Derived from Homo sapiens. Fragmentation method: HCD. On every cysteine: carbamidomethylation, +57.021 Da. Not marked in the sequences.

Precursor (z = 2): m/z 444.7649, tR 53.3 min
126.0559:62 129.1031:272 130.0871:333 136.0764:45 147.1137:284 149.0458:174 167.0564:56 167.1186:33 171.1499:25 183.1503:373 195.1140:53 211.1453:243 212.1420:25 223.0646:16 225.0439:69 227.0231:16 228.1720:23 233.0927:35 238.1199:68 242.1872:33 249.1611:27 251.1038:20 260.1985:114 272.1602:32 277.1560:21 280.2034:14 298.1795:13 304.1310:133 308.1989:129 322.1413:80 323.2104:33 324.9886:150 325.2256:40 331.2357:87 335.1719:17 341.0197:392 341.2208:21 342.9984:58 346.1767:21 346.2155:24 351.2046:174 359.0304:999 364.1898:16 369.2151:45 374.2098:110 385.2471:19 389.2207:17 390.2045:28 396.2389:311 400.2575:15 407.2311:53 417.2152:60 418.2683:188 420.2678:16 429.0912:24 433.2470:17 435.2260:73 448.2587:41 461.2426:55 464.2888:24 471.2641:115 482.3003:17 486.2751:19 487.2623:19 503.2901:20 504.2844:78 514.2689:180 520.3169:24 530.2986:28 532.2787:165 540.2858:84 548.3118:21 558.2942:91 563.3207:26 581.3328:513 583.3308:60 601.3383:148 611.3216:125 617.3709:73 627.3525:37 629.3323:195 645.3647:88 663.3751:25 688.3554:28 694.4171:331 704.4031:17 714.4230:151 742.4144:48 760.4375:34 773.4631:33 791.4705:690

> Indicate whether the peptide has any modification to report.
Nope.

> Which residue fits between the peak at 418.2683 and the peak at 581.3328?
The match is tyrosine (Y): gap 163.0645, residue mass 163.0633.

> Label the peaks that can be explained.
mz,ion
147.1137,y1 +K
260.1985,y2 +L
331.2357,y3 +A
418.2683,y4 +S
581.3328,y5 +Y
694.4171,y6 +L
791.4705,y7 +P
396.2389,y7^2
195.1140,b2 +PP
308.1989,b3 +L
471.2641,b4 +Y
558.2942,b5 +S
629.3323,b6 +A
742.4144,b7 +L
129.1031,y1-H2O
130.0871,y1-NH3
242.1872,y2-H2O
400.2575,y4-H2O
563.3207,y5-H2O
773.4631,y7-H2O
540.2858,b5-H2O
611.3216,b6-H2O
167.1186,a2
280.2034,a3
530.2986,a5
601.3383,a6
714.4230,a7
183.1503,internal PL-CO
211.1453,internal PL
233.0927,internal YS-H2O
249.1611,internal LY-CO
251.1038,internal YS
272.1602,internal SAL
277.1560,internal LY
304.1310,internal YSA-H2O
322.1413,internal YSA
346.1767,internal LYS-H2O
364.1898,internal LYS
374.2098,internal PLY
435.2260,internal LYSA
461.2426,internal PLYS
532.2787,internal PLYSA
645.3647,internal PLYSAL
136.0764,imm. Y

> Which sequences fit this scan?
PPLYSALK
Confidence in the match: 99%

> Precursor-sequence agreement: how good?
From the calculated m/z, 444.7631, an error of +4.0 ppm follows.

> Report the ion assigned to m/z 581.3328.
At m/z 581.3328: y5, corresponding to the last 5 residues (YSALK), charge 1+.

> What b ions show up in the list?
b2, b3, b4, b5, b6 and b7.

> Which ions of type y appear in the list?
y1, y2, y3, y4, y5, y6 and y7.